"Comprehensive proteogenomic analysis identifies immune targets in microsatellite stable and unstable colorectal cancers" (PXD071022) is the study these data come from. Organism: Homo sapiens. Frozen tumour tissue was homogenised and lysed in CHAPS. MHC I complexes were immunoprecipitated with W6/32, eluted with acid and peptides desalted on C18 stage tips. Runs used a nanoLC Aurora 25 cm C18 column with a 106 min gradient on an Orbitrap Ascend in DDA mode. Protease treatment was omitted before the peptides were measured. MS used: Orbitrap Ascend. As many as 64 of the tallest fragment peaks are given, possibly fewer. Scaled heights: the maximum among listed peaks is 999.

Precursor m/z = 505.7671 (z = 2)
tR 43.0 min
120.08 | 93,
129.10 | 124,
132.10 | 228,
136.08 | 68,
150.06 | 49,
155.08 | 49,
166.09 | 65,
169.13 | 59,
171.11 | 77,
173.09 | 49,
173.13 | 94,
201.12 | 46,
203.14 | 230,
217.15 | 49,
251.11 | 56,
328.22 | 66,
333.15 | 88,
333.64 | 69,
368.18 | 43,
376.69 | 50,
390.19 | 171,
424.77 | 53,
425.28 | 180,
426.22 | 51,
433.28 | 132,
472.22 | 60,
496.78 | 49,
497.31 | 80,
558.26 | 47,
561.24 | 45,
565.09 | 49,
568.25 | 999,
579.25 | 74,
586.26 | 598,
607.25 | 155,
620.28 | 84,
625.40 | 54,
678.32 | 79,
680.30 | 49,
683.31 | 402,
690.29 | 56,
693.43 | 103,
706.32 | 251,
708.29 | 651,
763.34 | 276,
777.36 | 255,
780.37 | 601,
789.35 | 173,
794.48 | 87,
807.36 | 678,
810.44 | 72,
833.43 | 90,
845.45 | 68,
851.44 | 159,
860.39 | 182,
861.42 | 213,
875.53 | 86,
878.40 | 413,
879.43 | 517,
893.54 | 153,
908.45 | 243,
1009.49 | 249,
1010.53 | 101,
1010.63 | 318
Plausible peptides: {"EADRNPPVL": 0.99}
Molecular formula: C43H71N13O15
Calculated mass: 1009.5193 Da
Precursor error: +0.4 ppm
Share of listed intensity explained: 43%
Backbone bonds with an ion: 6 of 8
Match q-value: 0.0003
Measured neutral mass: 1009.520 Da
Residues the ladder does not order: E1-A2, D3-R4
Marked peaks:
132.10 y1
173.09 a2
328.22 y3
333.15 b6-H2O++
333.64 b6-NH3++
425.28 y4
472.22 b4
558.26 a5
568.25 b5-H2O
586.26 b5
683.31 b6
763.34 b7-NH3
780.37 b7
810.44 y7
851.44 a8
861.42 b8-H2O
879.43 b8
1010.53 precursor
Probable second peptide in the scan: TPQDHEVAL, charge 2, m/z 505.25; its peaks: y2 203.14, b5 579.25, b6 708.29, b7 807.36, b8 878.40, y8 908.45